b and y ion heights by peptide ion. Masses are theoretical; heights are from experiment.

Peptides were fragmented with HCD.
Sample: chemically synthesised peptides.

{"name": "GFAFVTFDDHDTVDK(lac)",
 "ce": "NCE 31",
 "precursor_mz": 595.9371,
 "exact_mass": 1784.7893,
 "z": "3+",
 "mz_array": [110.071,205.097,276.134,334.161,393.685,423.203,433.229,451.199,508.712,522.271,534.277,582.246,632.770,649.304,682.304,755.838,770.387,786.363,791.357,885.414,901.390,1016.417,1163.485,1264.533,1363.601],
 "intensity_array": [221,1000,457,233,60,59,48,67,114,20,82,249,541,55,224,105,3,134,76,31,144,144,164,297,43],
 "assignment": ["y1^2","b2","b3","y2","y6^2","b4","y3","y7^2","y8^2","b5","y4","y9^2","y10^2","y5","y11^2","y12^2","b7","y6","y13^2","b8","y7","y8","y9","y10","y11"]}

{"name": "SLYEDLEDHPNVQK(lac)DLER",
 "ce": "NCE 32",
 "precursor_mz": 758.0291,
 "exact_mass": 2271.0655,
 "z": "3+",
 "mz_array": [175.119,201.123,364.187,417.246,493.229,532.273,585.809,654.339,721.340,732.389,832.916,860.447,890.429,954.950,1036.482,1170.611,1199.521,1307.670],
 "intensity_array": [342,747,70,155,142,136,43,209,44,128,260,518,169,556,1000,491,71,137],
 "assignment": ["y1","b2","b3","y3","b4","y4","y9^2","y10^2","b6","y5","y13^2","y6","y14^2","y15^2","y16^2","y9","b10","y10"]}

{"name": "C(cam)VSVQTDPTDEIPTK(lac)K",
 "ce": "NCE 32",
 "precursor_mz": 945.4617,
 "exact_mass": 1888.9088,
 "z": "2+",
 "mz_array": [147.113,347.229,446.207,448.277,545.329,550.795,658.413,787.456,790.340,902.483,988.440,1003.531,1100.583,1215.610,1232.510,1316.658,1442.647,1444.717,1543.785,1630.817],
 "intensity_array": [87,141,3,68,1000,21,138,58,39,187,4,13,414,70,3,110,14,73,30,52],
 "assignment": ["y1","y2","b4","y3","y4","y9^2","y5","y6","b7","y7","b9","y8","y9","y10","b11","y11","b13","y12","y13","y14"]}

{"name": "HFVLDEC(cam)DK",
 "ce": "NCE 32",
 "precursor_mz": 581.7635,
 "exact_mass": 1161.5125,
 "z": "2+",
 "mz_array": [147.113,262.140,285.135,306.661,384.203,422.170,497.287,513.234,551.213,612.314,666.240,741.357,779.324,878.392,901.387,1025.461],
 "intensity_array": [848,163,1000,46,142,265,89,21,307,112,123,105,448,462,51,412],
 "assignment": ["y1","y2","b2","b5^2","b3","y3","b4","y8^2","y4","b5","y5","b6","y6","y7","b7","y8"]}

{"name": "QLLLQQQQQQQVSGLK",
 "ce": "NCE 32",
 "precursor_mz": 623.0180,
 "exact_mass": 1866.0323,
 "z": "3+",
 "mz_array": [147.113,159.113,242.150,260.197,317.218,355.234,404.250,444.251,468.318,503.319,596.377,631.377,636.339,700.368,724.435,759.436,852.494,887.495,980.552,1015.553,1143.612,1236.670,1271.670],
 "intensity_array": [1000,19,967,227,369,586,741,104,225,448,321,564,69,177,270,768,141,866,99,264,58,9,15],
 "assignment": ["y1","y3^2","b2","y2","y3","b3","y4","y8^2","b4","y5","b5","y6","y11^2","y12^2","b6","y7","b7","y8","b8","y9","y10","b10","y11"]}

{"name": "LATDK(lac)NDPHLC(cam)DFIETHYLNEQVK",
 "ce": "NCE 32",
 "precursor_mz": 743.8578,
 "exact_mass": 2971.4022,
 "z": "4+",
 "mz_array": [147.113,185.128,246.181,286.176,374.240,447.240,503.282,515.769,566.293,601.319,617.325,630.815,648.300,687.357,730.409,753.356,760.891,856.901,893.473,909.750,953.780,1023.491,1030.532,1072.017,1122.007,1260.622,1337.615],
 "intensity_array": [1000,379,91,101,51,62,26,62,191,124,23,185,284,112,219,96,35,47,177,86,17,105,101,34,8,130,39],
 "assignment": ["y1","b2","y2","b3","y3","y7^2","y4","y8^2","y9^2","b5","y5","y10^2","b16^3","y11^2","y6","y18^3","y12^2","b14^2","y7","b22^3","y23^3","y16^2","y8","y17^2","b18^2","y10","b11"]}

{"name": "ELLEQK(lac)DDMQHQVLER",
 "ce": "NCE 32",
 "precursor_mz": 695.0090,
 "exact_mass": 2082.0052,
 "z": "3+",
 "mz_array": [175.119,209.126,243.134,304.162,356.218,391.219,417.246,455.249,485.261,516.314,520.769,522.248,578.282,613.319,635.796,644.373,720.327,735.854,781.432,799.883,813.435,864.404,909.490,920.947,928.462,954.954,977.489,1040.531,1043.489,1155.557,1174.530,1270.584,1470.701,1598.759,1666.774],
 "intensity_array": [265,12,1000,158,98,94,240,10,38,200,76,4,125,20,265,225,5,475,224,173,11,305,120,243,2,1,7,58,4,52,1,111,18,5,4],
 "assignment": ["y1","y3^2","b2","y2","b3","y6^2","y3","y7^2","b4","y4","y8^2","b8^2","y9^2","b5","y10^2","y5","b11^2","y11^2","y6","y12^2","b6","y13^2","y7","y14^2","b7","b15^2","y15^2","y8","b8","y9","b9","y10","y11","y12","b13"]}

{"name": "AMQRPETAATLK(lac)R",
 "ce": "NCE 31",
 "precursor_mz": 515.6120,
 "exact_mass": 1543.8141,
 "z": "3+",
 "mz_array": [175.119,203.085,244.126,244.663,295.187,330.706,331.143,375.235,407.697,443.216,487.245,488.319,584.297,589.367,607.846,660.404,671.875,713.340,731.441,737.396,814.388,832.489,885.425,956.462,1057.510,1058.584],
 "intensity_array": [381,139,113,21,158,20,69,227,195,65,42,294,39,503,178,641,1000,122,108,154,49,127,149,76,29,108],
 "assignment": ["y1","b2","b4^2","y3^2","y4^2","y5^2","b3","y2","b7^2","b8^2","b4","y3","b5","y4","y10^2","y5","y11^2","b6","y6","y12^2","b7","y7","b8","b9","b10","y9"]}

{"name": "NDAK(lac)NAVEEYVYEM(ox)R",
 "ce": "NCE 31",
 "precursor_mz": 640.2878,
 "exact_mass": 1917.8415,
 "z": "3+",
 "mz_array": [175.119,230.077,301.114,307.634,308.140,322.154,343.659,393.193,451.197,457.714,503.221,522.236,614.260,615.273,617.276,686.310,713.329,785.379,845.393,876.392,914.421,1005.435,1043.464,1134.477],
 "intensity_array": [1000,225,111,59,33,133,83,8,145,22,58,30,458,340,642,205,208,87,5,142,35,83,57,41],
 "assignment": ["y1","b2","b3","y4^2","b5^2","y2","b6^2","b7^2","y3","b8^2","y7^2","b9^2","y4","b5","y9^2","b6","y5","b7","y13^2","y6","b8","y7","b9","y8"]}

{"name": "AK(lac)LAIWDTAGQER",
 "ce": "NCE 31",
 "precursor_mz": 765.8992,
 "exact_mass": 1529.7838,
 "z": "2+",
 "mz_array": [175.119,272.160,304.162,331.167,385.245,432.220,456.282,481.720,486.263,489.242,538.262,550.293,560.279,569.366,614.322,661.326,730.381,755.445,776.353,870.472,962.433,1042.557,1075.517,1099.578,1146.554,1259.638,1356.679],
 "intensity_array": [444,1000,51,98,704,34,466,7,108,176,39,13,92,63,12,275,46,42,346,3,905,13,456,16,446,321,7],
 "assignment": ["y1","b2","y2","y6^2","b3","y3","b4","y8^2","b8^2","y4","y9^2","b10^2","y5","b5","b11^2","y6","y12^2","b6","y7","b7","y8","b9","y9","b10","y10","y11","b12"]}